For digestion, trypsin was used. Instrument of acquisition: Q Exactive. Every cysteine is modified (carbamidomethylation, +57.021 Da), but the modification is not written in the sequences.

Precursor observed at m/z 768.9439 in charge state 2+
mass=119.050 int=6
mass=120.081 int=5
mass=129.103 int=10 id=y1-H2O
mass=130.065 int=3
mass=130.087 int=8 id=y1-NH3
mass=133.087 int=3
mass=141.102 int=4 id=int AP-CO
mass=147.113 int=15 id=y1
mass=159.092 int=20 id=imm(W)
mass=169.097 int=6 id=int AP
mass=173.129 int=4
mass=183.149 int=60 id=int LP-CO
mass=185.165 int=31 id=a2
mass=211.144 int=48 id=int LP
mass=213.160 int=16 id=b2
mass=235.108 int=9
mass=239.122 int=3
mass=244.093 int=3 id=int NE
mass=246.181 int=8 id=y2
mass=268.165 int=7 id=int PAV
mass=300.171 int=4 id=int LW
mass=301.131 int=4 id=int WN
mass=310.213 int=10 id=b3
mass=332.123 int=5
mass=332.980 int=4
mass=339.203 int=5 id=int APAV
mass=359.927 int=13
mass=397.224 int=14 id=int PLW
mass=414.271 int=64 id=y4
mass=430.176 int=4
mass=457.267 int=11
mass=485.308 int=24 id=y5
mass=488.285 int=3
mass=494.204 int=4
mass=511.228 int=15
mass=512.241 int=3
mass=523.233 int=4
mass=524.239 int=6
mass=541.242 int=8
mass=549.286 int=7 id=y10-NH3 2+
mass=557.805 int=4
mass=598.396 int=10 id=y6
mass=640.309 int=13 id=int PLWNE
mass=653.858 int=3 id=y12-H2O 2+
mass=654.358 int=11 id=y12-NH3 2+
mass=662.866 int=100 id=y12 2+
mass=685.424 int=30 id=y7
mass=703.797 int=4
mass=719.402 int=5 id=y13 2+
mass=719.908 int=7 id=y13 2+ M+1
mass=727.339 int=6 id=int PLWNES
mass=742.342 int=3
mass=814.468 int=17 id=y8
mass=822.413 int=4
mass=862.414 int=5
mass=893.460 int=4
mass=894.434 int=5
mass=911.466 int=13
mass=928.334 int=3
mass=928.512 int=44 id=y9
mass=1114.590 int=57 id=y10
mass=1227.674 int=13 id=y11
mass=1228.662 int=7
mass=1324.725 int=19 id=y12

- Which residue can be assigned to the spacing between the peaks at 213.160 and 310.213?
  A residue mass of 97.053, that of proline (P), matches the observed gap of 97.053.

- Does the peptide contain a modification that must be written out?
  None.

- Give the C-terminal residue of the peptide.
  K (lysine).

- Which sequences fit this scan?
  VLPLWNESIAPAVK
ID confidence: confident, 99%
Runners-up: nothing close